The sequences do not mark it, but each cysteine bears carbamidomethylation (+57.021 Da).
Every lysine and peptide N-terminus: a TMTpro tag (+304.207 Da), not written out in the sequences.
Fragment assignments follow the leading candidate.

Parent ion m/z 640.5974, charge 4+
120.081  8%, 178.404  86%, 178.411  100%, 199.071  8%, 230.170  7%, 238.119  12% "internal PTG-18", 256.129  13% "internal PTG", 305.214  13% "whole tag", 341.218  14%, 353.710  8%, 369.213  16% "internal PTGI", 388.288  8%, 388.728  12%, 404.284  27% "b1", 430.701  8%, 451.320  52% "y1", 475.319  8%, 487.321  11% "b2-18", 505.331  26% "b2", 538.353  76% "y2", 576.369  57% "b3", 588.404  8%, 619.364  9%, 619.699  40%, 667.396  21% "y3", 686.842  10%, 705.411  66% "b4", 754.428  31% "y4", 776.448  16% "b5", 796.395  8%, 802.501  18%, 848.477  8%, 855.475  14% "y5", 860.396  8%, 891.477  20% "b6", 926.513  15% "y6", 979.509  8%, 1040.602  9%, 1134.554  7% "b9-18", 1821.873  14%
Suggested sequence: VTAEADSSSPTGILATSESK
ID confidence: confident, 99%
PTMs: only the fixed ones
Monoisotopic mass: 2558.3572 Da
Precursor error: +1.3 ppm
Bond coverage: 12 of 19
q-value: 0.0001
From protein: Shootin-1 (SHTN1, A0MZ66)
Residues: 486-505
Stretches of unproven order: S7-L14

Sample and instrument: Organism of origin: Homo sapiens. Cleavage enzyme: trypsin. The mass spectrometer used was Orbitrap Fusion Lumos, with HCD as the fragmentation method.